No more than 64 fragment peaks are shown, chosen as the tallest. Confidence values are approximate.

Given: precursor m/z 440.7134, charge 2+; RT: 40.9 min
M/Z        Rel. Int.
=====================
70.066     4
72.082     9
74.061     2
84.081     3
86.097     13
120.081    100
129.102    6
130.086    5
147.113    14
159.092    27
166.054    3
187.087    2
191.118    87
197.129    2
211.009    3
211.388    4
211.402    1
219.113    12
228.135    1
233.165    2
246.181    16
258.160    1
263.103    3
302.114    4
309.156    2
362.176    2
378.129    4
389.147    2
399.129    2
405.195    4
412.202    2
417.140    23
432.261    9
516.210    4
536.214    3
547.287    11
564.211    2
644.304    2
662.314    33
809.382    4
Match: AFDDWVK (confident)
Molecular formula: C42H57N9O12
Error: -0.5 ppm
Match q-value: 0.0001
Measured neutral mass: 879.412 Da
Marked peaks: y1 = 147.113; y2 = 246.181; y3 = 432.261; y4 = 547.287; y5 = 662.314; y6 = 809.382; y6²⁺ = 405.195; b2 = 219.113; y1-H2O = 129.102; y1-NH3 = 130.086; y5-H2O = 644.304; a2 = 191.118; FD internal = 263.103; DW internal = 302.114; FDD internal = 378.129; DDW internal = 417.140; DDWV internal = 516.210; FDDW internal = 564.211; imm(V) = 72.082; imm(K-NH3) = 84.081; imm(F) = 120.081; imm(W) = 159.092

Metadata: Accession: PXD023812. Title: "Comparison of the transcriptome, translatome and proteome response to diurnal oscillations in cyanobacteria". Source species: Synechocystis sp. PCC 6803 substr. GT-I. Bead-beating lysis in 8 M urea/TEAB, DTT/CAA reduction-alkylation, Lys-C then trypsin digestion, C18 Sep-Pak cleanup; nanoLC on 50 cm C18 column, 90 min gradient, Q Exactive HF data-dependent Top 8 acquisition. For digestion, trypsin was used. MS instrument: Q Exactive HF | fragmentation: HCD.